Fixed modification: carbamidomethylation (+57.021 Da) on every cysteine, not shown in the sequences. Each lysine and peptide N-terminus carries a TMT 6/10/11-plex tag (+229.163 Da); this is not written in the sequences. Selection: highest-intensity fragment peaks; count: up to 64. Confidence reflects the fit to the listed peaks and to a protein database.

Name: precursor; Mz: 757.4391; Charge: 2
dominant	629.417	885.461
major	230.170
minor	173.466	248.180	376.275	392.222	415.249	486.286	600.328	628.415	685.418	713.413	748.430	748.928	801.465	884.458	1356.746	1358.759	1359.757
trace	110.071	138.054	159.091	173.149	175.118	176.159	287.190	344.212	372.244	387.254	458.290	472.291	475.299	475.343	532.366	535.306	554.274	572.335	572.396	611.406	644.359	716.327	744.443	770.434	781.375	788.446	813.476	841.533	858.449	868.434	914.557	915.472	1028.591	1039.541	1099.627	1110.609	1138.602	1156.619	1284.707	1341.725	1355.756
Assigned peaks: 629.417 y4, 885.461 b8, 230.170 tag ion, 376.275 y1, 600.328 b5, 713.413 b6, 801.465 y6, 748.928 parent-NH3(2+), 486.286 b4, 415.249 b3, 748.430 parent-H2O(2+), 685.418 a6, 1138.602 b11, 868.434 b8-NH3, 770.434 b7, 1028.591 y8, 1039.541 b10, 914.557 y7, 344.212 b2, 1110.609 a11, 1099.627 y9, 475.343 y2, 387.254 a3, 744.443 y5, 287.190 b1, 532.366 y3, 458.290 a4, 611.406 y4-H2O, 572.335 a5
Top candidate: GGAANIGDPGVK, 99%
Molecular formula: C60[13C]8H114N16[15N]2O20
Calculated mass: 1512.8666 Da
Error: -1.9 ppm
Backbone bonds with an ion: 11 of 11
Protein match: Uncharacterized protein (CTHT_0057380, G0SCI7)
Protein positions: 47-58
Taxon: Chaetomium thermophilum
Observed mass: 1512.864 Da
Order taken from the database: none

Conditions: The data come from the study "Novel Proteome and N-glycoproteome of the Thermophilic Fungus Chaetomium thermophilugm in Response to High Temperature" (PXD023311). The analysed material came from Thermochaetoides thermophila. Proteins were proteolysed with trypsin. Spectra from Q Exactive Plus, fragmentation method HCD.